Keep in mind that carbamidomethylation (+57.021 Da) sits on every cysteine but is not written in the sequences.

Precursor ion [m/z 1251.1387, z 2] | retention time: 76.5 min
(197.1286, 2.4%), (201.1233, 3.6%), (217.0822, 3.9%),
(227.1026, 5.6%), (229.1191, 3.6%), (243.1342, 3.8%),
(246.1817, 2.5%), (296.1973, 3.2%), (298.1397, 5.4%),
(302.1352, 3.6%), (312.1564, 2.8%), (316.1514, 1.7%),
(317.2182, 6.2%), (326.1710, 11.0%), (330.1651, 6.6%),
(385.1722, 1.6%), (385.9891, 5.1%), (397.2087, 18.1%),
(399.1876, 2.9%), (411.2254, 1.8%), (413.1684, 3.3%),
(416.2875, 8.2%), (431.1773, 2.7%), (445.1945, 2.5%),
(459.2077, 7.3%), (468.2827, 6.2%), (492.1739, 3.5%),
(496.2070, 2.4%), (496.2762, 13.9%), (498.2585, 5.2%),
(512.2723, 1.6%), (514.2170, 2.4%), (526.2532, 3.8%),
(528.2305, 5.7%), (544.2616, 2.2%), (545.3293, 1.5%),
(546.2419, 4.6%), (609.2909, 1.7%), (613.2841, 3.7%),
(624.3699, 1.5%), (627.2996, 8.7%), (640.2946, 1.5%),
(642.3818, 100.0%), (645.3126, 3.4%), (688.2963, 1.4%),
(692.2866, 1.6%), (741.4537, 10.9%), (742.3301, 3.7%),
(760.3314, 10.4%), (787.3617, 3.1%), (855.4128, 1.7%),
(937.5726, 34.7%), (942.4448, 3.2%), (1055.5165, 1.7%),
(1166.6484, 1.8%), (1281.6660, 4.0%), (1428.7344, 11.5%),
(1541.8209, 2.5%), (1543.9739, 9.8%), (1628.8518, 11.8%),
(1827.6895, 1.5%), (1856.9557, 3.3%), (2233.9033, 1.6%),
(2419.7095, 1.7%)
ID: TDIESVDISIFDNDPVVPEVAVK
Posterior probability: 99%
PTMs: none | Precursor error: +1.8 ppm | Matched intensity: 84% | Cleavages seen: 18 of 22 | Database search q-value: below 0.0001
What each peak is: 642.3818 (y6), 937.5726 (y9), 397.2087 (internal-PEVA), 496.2762 (internal-PEVAV), 1628.8518 (y15), 1428.7344 (y13), 326.1710 (internal-VPE), 741.4537 (y7), 760.3314 (b7), 627.2996 (b6-H2O), 416.2875 (y4), 459.2077 (b4), 330.1651 (b3), 317.2182 (y3), 528.2305 (b5-H2O), 227.1026 (internal-PE), 298.1397 (internal-ESV-H2O), 546.2419 (b5), 1281.6660 (y12), 217.0822 (b2), 243.1342 (internal-IE), 742.3301 (b7-H2O), 302.1352 (internal-SVD), 229.1191 (internal-DI), 201.1233 (internal-IS), 492.1739 (internal-FDND), 645.3126 (b6), 1856.9557 (y17), 296.1973 (internal-PVV), 942.4448 (b9-H2O), 312.1564 (b3-H2O), 431.1773 (internal-ESVD), 246.1817 (y2), 445.1945 (internal-DIES), 1541.8209 (y14), 197.1286 (internal-PV), 1166.6484 (y11), 411.2254 (internal-DPVV), 855.4128 (b8-H2O), 316.1514 (internal-ESV), 1055.5165 (b10-H2O), 624.3699 (y6-H2O), 545.3293 (y5)

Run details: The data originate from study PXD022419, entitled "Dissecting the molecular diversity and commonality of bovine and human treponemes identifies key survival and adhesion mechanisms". Sample details: organism: Treponema phagedenis; material: cell pellet. Digestion was done with trypsin. Note that the instrument was Q Exactive.